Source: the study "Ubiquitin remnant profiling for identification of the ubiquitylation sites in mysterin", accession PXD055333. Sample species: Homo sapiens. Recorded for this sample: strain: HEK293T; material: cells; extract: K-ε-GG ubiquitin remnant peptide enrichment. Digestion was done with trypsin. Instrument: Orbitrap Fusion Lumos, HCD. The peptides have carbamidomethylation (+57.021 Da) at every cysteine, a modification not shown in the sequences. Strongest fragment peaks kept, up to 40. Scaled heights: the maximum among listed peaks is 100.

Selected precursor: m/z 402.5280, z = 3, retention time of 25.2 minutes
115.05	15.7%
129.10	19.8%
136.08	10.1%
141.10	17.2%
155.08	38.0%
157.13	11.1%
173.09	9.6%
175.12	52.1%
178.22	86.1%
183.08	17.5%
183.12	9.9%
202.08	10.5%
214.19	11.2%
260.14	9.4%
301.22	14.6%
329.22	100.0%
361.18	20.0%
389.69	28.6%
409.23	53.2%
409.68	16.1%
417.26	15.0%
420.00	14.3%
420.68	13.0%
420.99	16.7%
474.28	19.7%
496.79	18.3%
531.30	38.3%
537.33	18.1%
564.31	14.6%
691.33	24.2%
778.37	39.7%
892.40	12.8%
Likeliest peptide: EALNSCNK(+114.04)R - 0.99
Mods: a diglycine remnant of ubiquitin on K8 | Chemical formula: C46H80N18O18S | Monoisotopic mass: 1204.5619 Da | Mass error: +0.3 ppm | Protein: Nucleolin (NCL, P19338) | Organism: Homo sapiens | Observed mass: 1204.562 Da
Explained peaks: y1+ +R (175.12); y2+ +K(+114.04) (417.26); y3+ +N (531.30); y4+ +C (691.33); y5+ +S (778.37); y5++ (389.69); y6+ +N (892.40); b2-H2O+ (183.08); a2+ (173.09)